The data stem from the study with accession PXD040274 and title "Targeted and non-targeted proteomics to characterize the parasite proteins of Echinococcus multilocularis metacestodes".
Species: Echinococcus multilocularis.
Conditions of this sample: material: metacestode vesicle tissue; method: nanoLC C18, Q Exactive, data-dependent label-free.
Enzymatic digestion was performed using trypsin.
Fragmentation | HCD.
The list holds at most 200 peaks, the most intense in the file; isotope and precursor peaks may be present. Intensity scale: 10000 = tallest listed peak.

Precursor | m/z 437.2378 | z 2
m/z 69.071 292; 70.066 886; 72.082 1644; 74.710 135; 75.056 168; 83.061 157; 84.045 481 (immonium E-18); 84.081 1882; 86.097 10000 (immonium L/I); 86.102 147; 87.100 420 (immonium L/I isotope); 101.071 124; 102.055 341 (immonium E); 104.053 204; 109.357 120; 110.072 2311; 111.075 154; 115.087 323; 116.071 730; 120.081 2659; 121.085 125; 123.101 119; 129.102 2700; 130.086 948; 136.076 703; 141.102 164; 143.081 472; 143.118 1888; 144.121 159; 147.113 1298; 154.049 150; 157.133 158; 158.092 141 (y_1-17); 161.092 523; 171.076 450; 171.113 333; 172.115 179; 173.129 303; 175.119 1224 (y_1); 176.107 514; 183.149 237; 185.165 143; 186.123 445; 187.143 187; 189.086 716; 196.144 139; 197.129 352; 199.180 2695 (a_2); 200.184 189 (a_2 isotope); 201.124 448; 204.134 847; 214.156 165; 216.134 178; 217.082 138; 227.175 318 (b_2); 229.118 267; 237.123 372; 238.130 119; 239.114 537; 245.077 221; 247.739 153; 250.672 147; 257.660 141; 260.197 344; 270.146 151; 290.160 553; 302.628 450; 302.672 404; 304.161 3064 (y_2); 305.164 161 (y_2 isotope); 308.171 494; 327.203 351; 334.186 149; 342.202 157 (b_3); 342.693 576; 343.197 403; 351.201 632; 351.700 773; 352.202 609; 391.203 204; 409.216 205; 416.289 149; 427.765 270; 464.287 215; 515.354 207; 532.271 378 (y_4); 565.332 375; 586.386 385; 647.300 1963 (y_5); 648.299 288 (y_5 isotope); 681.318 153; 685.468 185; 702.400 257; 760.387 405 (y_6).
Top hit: IIDLDER (99%)
Modifications: none
Chemical formula: C37H64N10O14
Theoretical neutral mass: 872.4603 Da
Precursor error: +0.8 ppm
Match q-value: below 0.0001
From protein: serine--tRNA ligase (EmuJ_001197300, A0A068XUU2)
Location: 36-42
Protein's organism: Echinococcus multilocularis
Measured neutral mass: 872.461 Da
Residues whose order the peaks leave open: L4-D5
Probable second peptide in the scan: GIHTLFGK [z=2] - 147.113: y_1 | 171.113: b_2 | 204.134: y_2 | 308.171: b_3 | 351.201: y_3 | 464.287: y_4 | 565.332: y_5